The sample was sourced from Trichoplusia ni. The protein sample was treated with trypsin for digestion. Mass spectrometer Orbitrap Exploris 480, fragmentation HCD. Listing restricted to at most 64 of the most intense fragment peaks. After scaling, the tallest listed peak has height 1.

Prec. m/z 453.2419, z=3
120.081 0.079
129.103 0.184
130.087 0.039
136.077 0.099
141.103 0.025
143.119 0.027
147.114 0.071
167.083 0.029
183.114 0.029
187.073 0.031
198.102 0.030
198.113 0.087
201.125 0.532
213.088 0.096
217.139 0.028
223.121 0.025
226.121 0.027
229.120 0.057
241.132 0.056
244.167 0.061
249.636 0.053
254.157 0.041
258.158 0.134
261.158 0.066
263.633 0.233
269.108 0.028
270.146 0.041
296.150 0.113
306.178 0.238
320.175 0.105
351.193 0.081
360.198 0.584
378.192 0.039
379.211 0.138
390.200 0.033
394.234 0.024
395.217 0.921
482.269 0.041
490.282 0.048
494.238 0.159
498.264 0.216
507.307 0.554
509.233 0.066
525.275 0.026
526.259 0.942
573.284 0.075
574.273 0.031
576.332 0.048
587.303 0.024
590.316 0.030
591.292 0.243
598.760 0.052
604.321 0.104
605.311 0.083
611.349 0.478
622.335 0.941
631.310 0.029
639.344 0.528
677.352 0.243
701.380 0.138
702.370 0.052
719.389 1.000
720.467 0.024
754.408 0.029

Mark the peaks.
147.114,y1 +K
507.307,y4 +GFR
254.157,y4^2+
622.335,y5 +N[+0.9840]
719.389,y6 +P
360.198,y6^2+
258.158,b2 +TR
395.217,b3 +H
198.113,b3^2+
526.259,b4 +M
263.633,b4^2+
639.344,b5 +L
320.175,b5^2+
129.103,y1-H2O
130.087,y1-NH3
490.282,y4-NH3
605.311,y5-NH3
241.132,b2-NH3
378.192,b3-NH3
509.233,b4-NH3
498.264,a4
611.349,a5
213.088,PN[+0.9840] internal
269.108,HM internal
573.284,PN[+0.9840]GFR internal
120.081,immonium F

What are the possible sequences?
- TRHMLPN[+0.9840]GFRK [0.99]

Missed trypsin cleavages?
2 altogether: after R2 and R10.

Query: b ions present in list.
b2, b3, b4 and b5.